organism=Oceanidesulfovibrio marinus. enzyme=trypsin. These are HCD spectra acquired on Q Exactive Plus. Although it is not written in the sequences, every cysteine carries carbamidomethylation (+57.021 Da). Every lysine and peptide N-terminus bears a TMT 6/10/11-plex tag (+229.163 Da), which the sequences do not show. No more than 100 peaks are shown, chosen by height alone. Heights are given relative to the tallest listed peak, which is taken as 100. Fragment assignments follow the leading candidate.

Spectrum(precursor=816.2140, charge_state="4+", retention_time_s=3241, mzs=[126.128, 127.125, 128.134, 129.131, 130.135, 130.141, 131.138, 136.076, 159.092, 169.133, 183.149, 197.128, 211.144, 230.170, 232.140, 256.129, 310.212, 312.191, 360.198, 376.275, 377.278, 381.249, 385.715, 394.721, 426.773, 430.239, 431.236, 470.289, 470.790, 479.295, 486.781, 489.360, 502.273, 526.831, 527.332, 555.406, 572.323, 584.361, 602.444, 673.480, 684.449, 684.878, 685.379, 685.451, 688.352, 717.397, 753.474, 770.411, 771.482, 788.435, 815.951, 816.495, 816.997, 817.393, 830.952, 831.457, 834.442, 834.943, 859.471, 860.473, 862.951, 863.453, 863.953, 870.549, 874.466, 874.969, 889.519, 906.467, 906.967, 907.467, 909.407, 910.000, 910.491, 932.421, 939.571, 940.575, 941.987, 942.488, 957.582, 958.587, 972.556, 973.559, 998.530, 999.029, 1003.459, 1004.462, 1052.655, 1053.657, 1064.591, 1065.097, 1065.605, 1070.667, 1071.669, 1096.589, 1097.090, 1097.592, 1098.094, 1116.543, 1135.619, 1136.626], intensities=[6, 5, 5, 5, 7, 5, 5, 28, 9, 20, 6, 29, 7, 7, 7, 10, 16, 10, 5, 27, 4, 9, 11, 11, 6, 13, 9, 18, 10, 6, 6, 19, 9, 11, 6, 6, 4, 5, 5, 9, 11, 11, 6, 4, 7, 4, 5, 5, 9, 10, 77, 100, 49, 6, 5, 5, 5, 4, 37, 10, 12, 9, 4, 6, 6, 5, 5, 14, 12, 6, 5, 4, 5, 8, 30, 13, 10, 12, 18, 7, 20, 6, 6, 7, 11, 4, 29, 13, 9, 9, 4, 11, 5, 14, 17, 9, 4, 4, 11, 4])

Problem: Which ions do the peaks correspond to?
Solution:
y1: 376.275
y2: 489.360
y3: 602.444
y4: 673.480
y8++: 572.323
y10++: 684.878
y12++: 770.411
y14++: 834.442
y15++: 862.951
y16++: 906.467
y17++: 941.987
y18++: 998.530
y20++: 1096.589
b3: 555.406
b4: 684.449
b5: 771.482
b6: 870.549
b7: 957.582
b8: 1070.667
y15-CH4SO++: 830.952
y16-CH4SO++: 874.466
y20-CH4SO++: 1064.591
b5-H2O: 753.474
b7-H2O: 939.571
b8-H2O: 1052.655
int. IPV: 310.212
int. PVIA: 381.249
intact tag: 230.170
reporter: 126.128
reporter: 127.125
reporter: 128.134
reporter: 129.131
reporter: 130.135
reporter: 130.141
reporter: 131.138
y1 13C: 377.278
y10++ 13C: 685.379
b4 13C: 685.451
y15-CH4SO++ 13C: 831.457
y14++ 13C: 834.943
y15++ 13C: 863.453
y15++ 13C2: 863.953
y16-CH4SO++ 13C: 874.969
y16++ 13C: 906.967
y16++ 13C2: 907.467
b7-H2O 13C: 940.575
y17++ 13C: 942.488
b7 13C: 958.587
y18++ 13C: 999.029
b8-H2O 13C: 1053.657
y20-CH4SO++ 13C: 1065.097
y20-CH4SO++ 13C2: 1065.605
b8 13C: 1071.669
y20++ 13C: 1097.090
y20++ 13C2: 1097.592
y20++ 13C3: 1098.094

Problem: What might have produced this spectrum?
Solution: LIVESVSIPVIASGGAGNPQHM[+15.9949]ADALIK
Probability: 99%
Could also be: none close

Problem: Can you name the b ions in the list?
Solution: b3, b4, b5, b6, b7 and b8.